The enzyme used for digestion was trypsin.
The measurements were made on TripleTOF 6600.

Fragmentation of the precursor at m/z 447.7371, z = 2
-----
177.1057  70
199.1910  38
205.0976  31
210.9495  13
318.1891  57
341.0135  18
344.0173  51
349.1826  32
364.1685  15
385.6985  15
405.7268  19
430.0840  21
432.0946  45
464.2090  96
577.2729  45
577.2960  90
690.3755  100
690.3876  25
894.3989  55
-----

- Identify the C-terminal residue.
  Arginine [R].

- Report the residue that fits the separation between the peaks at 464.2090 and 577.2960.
  Delta = 113.0870; match: leucine or isoleucine (L/I) (residue mass 113.0841).

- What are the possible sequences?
  GFLIDSSR
Est. probability: 99%

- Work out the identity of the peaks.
  y(6)	690.3755
y(4)	464.2090
y(5)	577.2960
a(2)	177.1057
y(3)	349.1826
b(2)	205.0976

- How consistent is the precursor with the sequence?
  The expected m/z is 447.7376, making the error -1.2 ppm.

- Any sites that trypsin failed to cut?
  No missed cleavages.

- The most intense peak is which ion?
  Identity of m/z 690.3755: y(6) - the last 6 residues (LIDSSR), charge 1+.

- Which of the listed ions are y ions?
  y3, y4, y5 and y6.